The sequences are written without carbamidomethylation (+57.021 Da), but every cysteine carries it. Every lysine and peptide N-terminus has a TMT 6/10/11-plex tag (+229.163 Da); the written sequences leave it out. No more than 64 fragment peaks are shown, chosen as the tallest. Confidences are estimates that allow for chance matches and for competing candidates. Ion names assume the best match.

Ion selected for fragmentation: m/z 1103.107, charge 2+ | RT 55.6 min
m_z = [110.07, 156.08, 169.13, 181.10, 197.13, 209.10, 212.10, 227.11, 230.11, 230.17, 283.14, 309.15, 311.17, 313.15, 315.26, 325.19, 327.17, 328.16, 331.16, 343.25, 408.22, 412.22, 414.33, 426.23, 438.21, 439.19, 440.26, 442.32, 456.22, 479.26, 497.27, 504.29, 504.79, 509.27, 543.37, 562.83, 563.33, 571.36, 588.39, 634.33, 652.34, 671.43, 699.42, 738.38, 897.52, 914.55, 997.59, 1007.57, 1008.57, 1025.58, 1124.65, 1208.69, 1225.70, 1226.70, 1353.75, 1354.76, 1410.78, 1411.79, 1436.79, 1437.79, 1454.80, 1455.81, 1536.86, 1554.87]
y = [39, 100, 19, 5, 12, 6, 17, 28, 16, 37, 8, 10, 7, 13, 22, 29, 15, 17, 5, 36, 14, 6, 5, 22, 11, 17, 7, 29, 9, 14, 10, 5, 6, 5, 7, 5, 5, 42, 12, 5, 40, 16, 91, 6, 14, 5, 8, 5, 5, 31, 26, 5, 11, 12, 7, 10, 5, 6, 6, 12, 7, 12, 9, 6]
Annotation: 110.07: immonium H | 156.08: y1 | 169.13: internal VP-CO | 197.13: internal VP | 209.10: y2-H2O | 212.10: internal TQ-H2O | 227.11: y2 | 230.11: internal TQ | 230.17: intact tag | 309.15: internal QPT-H2O | 313.15: internal TQT-H2O | 315.26: a1 | 325.19: internal PVQ | 327.17: internal QPT | 328.16: y3 | 331.16: internal TQT | 343.25: b1 | 414.33: a2 | 426.23: internal PTQV | 438.21: y4-H2O | 439.19: y4-NH3 | 442.32: b2 | 456.22: y4 | 497.27: internal PVQTA | 543.37: a3 | 571.36: b3 | 634.33: y6-H2O | 652.34: y6 | 671.43: a4 | 699.42: b4 | 897.52: b6 | 997.59: a7 | 1007.57: b7-H2O | 1008.57: b7-H2O 13C | 1025.58: b7 | 1124.65: b8 | 1225.70: b9 | 1226.70: b9 13C | 1353.75: b10 | 1354.76: b10 13C | 1436.79: b11-H2O | 1454.80: b11 | 1455.81: b11 13C
Best match: IVEQPTQVTQTVPVQTAH
How sure: 99%
Modifications: only the fixed ones
Elemental formula: C94[13C]4H162N25[15N]O31
Bond coverage: 15 of 17
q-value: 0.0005
Source protein: Fondue, isoform B (fon, Q9VIX7)
Taxon: Drosophila melanogaster
Measured neutral mass: 2204.199 Da
Peptide ends: one end was not made by the enzyme

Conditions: The sample was prepared from Drosophila melanogaster. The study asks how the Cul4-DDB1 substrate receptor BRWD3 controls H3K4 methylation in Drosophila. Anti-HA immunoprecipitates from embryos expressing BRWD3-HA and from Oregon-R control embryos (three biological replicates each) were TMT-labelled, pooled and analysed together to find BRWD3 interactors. Conditions of this sample: material: embryos; time: 18-24 h after egg laying; extract: anti-HA immunoprecipitation; mixed conditions: BRWD3-HA IP and Oregon-R control IP, 3 replicates each. The digest was prepared with trypsin. Peptides were fragmented with HCD and the spectra were recorded on Orbitrap Fusion.